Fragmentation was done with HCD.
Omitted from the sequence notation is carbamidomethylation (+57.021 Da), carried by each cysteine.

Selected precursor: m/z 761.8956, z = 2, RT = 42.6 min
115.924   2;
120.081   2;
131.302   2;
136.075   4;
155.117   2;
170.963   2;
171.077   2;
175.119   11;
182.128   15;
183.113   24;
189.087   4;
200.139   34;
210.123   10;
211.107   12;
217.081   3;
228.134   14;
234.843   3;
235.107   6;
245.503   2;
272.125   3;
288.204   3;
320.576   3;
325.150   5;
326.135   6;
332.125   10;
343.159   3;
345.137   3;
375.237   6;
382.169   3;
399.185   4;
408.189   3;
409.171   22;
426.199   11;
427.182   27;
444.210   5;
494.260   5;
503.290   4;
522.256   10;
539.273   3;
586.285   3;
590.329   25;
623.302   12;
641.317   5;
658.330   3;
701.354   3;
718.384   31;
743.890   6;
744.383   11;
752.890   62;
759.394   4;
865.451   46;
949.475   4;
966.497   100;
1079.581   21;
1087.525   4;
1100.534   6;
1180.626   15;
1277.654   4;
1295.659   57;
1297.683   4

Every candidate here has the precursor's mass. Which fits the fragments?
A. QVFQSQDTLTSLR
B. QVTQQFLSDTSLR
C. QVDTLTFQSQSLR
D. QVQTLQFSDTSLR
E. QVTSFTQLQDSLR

Choice C, QVDTLTFQSQSLR. b and y ions that find a matching peak: 5 for A, 5 for B, 15 for C, 5 for D and 5 for E.

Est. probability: 99%
Matched peaks: y1 at 175.119 | y2 at 288.204 | y3 at 375.237 | y4 at 503.290 | y5 at 590.329 | y6 at 718.384 | y7 at 865.451 | y8 at 966.497 | y9 at 1079.581 | y10 at 1180.626 | y11 at 1295.659 | b2 at 228.134 | b3 at 343.159 | b4 at 444.210 | b6 at 658.330 | y6-NH3 at 701.354 | y8-NH3 at 949.475 | y11-H2O at 1277.654 | b2-H2O at 210.123 | b2-NH3 at 211.107 | b3-H2O at 325.150 | b3-NH3 at 326.135 | b4-H2O at 426.199 | b4-NH3 at 427.182 | b5-H2O at 539.273 | b6-NH3 at 641.317 | a2 at 200.139 | parent-H2O 2+ at 752.890 | internal-DT-CO at 189.087 | internal-DT at 217.081 | Imm-F at 120.081